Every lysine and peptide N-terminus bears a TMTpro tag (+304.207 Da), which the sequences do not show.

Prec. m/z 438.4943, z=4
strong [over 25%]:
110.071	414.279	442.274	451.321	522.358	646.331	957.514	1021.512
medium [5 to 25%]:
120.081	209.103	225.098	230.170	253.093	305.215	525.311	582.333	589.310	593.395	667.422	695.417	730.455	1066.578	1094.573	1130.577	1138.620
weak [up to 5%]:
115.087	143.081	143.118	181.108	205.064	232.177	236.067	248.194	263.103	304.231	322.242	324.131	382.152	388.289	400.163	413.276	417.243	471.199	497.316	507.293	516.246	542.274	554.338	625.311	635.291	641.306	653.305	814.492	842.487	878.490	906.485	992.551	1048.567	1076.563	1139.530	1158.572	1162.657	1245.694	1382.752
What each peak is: 110.071: immonium H; 115.087: int. AA-28; 120.081: immonium F; 143.081: int. AA; 181.108: int. HA-28; 205.064: int. M(ox)G; 209.103: int. HA; 225.098: int. DH-28; 253.093: int. DH; 263.103: int. FD; 305.215: whole tag; 324.131: int. DHA; 400.163: int. FDH; 414.279: a1; 442.274: b1; 451.321: y1; 471.199: int. FDHA; 522.358: y2; 525.311: b2-64; 582.333: b3-64; 589.310: b2; 593.395: y3; 646.331: b3; 695.417: b4-64; 730.455: y4; 842.487: b5-64; 878.490: a5; 906.485: b5; 957.514: b6-64; 992.551: y6; 1021.512: b6; 1094.573: b7-64; 1130.577: a7; 1158.572: b7; 1162.657: y8; 1245.694: y9-64
Peptide call: HM(ox)GLFDHAAK
P(correct): 99%
Matched intensity: 86%
Bonds covered: 9 of 9
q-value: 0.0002
Protein match: Isocitrate dehydrogenase [NAD] subunit alpha, mitochondrial (Idh3a, Q9D6R2)
Residues the ladder does not order: none

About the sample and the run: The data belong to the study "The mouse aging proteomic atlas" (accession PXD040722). The biological source of the sample is Mus musculus. Experimental condition: strain: C57BL/6J; genotype: wild type; mixed in run: ages 6, 15, 24 and 30 months. Digest: trypsin. Source instrument: Orbitrap Fusion Lumos.